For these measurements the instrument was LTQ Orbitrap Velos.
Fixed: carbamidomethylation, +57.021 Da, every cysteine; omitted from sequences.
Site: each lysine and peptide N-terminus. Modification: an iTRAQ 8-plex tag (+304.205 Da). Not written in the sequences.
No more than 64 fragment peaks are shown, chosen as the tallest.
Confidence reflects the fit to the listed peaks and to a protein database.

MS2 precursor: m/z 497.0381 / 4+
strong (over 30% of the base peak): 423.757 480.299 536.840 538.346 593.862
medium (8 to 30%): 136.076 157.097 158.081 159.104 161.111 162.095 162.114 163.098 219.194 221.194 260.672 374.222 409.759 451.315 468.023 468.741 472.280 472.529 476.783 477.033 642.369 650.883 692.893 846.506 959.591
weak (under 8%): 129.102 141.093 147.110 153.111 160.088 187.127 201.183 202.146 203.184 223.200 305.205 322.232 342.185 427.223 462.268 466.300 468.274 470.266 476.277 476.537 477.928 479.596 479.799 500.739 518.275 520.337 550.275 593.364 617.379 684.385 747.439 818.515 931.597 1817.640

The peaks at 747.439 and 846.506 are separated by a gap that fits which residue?
For a gap of 99.067, the match is valine (V), with residue mass 99.068.

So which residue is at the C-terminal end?
Lysine, symbol K.

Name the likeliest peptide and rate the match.
RQSAVIINNM(ox)SK (99%)

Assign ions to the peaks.
260.672: y2-H2O²⁺ | 374.222: b4²⁺ | 423.757: b5²⁺ | 451.315: y1 | 480.299: b6²⁺ | 520.337: y2-H2O | 536.840: b7²⁺ | 538.346: y2 | 593.862: b8²⁺ | 642.369: b9-NH3²⁺ | 650.883: b9²⁺ | 747.439: b4 | 818.515: a5 | 846.506: b5 | 931.597: a6 | 959.591: b6

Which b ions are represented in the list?
b4, b5, b6, b7, b8 and b9.

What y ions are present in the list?
y1 and y2.

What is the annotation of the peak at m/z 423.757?
The ion b5²⁺ gives the peak at m/z 423.757; it corresponds to the first 5 residues (RQSAV), charge 2+.